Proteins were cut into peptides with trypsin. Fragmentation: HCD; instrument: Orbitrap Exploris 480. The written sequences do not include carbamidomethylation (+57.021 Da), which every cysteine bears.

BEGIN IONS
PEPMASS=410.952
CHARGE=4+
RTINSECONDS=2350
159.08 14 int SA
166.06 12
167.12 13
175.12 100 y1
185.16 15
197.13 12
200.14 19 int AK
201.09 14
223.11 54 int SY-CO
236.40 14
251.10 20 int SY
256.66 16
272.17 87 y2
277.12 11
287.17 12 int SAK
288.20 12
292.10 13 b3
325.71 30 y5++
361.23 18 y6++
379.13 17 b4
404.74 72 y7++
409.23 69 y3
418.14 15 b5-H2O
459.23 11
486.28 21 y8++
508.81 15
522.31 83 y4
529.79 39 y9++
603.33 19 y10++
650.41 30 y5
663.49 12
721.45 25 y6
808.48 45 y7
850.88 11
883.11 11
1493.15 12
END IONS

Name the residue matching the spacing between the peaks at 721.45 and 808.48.
They sit 87.03 apart, and that matches serine (S) (residue mass 87.03).

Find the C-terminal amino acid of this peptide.
R (arginine).

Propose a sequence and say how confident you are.
* SGM(+15.99)SGFSYSAKIHPR (0.99)

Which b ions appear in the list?
b3 and b4.

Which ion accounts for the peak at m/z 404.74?
The m/z 404.74 peak is y7++, meaning the last 7 residues (SAKIHPR), charge 2+.

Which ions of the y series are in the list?
y1, y2, y3, y4, y5, y6, y7, y8, y9 and y10.

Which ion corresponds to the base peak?
You are looking at y1 at m/z 175.12, which corresponds to the last residue (R), charge 1+.